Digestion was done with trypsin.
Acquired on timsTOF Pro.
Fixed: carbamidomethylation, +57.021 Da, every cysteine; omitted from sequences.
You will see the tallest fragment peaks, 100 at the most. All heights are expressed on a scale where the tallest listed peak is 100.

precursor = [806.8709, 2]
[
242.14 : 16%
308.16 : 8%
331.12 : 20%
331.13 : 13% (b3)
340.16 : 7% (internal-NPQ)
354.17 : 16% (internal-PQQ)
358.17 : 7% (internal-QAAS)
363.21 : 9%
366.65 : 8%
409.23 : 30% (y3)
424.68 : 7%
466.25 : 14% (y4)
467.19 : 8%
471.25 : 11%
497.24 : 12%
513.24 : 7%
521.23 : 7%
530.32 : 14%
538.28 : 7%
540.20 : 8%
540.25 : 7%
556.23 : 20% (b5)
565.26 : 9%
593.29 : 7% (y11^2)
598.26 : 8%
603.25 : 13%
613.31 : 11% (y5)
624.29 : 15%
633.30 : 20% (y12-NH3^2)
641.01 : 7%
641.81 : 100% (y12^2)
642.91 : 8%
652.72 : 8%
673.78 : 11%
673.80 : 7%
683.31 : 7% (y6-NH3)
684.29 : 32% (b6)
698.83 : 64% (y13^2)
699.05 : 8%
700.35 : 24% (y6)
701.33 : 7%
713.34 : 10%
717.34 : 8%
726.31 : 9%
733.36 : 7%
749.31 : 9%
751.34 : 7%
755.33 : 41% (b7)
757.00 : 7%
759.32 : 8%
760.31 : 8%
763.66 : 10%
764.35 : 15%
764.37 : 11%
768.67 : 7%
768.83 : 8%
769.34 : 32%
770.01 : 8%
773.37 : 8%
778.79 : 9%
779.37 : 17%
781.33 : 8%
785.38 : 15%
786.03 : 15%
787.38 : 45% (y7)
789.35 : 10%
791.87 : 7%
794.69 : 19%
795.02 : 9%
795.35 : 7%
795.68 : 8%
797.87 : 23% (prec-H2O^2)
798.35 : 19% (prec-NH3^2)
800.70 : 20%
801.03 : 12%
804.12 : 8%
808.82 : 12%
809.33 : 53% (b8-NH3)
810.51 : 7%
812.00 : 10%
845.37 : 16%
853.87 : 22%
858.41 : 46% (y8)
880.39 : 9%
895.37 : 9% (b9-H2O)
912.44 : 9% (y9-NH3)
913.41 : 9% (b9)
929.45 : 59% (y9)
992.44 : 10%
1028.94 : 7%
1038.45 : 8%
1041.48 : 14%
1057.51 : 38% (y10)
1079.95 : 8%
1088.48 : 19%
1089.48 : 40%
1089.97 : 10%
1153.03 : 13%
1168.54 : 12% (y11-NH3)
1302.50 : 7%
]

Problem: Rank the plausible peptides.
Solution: SENPQQAASSFGPHR
Confidence: confident, 99%

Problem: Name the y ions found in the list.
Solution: y3, y4, y5, y6, y7, y8, y9, y10, y11, y12 and y13.

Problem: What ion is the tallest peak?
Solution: The peak at m/z 641.81 is y12^2: the last 12 residues (PQQAASSFGPHR), charge 2+.